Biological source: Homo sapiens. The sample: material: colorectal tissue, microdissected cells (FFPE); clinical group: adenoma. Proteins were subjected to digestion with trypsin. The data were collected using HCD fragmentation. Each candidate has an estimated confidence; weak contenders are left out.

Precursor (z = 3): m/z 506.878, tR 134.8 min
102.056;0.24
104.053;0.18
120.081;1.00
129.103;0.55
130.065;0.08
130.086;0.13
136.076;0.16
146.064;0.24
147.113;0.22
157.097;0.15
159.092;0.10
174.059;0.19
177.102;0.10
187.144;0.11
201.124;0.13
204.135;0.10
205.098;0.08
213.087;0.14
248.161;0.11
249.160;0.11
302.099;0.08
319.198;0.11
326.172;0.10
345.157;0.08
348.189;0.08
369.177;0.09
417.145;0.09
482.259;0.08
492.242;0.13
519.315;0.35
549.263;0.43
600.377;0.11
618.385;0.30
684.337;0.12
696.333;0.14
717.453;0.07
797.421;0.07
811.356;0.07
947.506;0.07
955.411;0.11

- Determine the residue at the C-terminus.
  It is lysine (K).

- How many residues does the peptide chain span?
  Number of residues: 16.

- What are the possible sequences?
  (ac)-MEGGFGSDFGGSGSGK
Confidence: confident, 99%
Not ruled out: none

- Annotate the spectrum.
  147.113 y1 | 204.135 y2 | 348.189 y4 | 492.242 y6 | 549.263 y7 | 696.333 y8 | 811.356 y9 | 955.411 y11 | 174.059 b1 | 417.145 b4 | 129.103 y1-H2O | 130.086 y1-NH3 | 146.064 a1 | 177.102 internal GF-CO | 205.098 internal GF | 102.056 E immonium | 104.053 M immonium | 120.081 F immonium

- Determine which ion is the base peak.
  m/z 120.081 is due to F immonium, that is, the immonium ion of phenylalanine.

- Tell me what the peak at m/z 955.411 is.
  m/z 955.411 is identified as y11, representing the last 11 residues (GSDFGGSGSGK), charge 1+.